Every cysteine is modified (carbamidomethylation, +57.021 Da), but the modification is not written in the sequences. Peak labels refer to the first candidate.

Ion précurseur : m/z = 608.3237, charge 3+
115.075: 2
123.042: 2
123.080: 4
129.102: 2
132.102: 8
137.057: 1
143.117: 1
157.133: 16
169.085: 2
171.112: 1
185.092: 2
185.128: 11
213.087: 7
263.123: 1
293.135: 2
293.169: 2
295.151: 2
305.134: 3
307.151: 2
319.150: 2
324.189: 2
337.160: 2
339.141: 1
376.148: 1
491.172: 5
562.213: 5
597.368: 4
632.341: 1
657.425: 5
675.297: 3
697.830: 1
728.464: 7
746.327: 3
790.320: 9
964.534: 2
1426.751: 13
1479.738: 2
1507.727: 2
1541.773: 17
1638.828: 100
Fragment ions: 132.102 y1; 143.117 int(VA-28); 157.133 a2; 171.112 int(VA); 185.092 int(PD-28); 185.128 b2; 213.087 int(PD); 376.148 int(PDY); 491.172 int(PDYD); 562.213 int(PDYDA); 632.341 y12(2+); 657.425 y6; 675.297 b6; 728.464 y7; 746.327 b7; 964.534 y9; 1426.751 y13; 1541.773 y14; 1638.828 y15
Assignment: LAPDYDALDVANKIGII with a sodium ion in place of a proton (+21.982 Da); the site is not settled (90%)
Observed mass: 1821.949 Da

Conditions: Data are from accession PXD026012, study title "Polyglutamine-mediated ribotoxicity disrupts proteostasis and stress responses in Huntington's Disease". Organisms in this study: Homo sapiens and Mus musculus. Experimental condition: method: HCD, Orbitrap MS/MS peak list (MaxQuant). Protease used: trypsin. Fragment peaks have been charge-reduced to 1+ wherever their charge could be determined.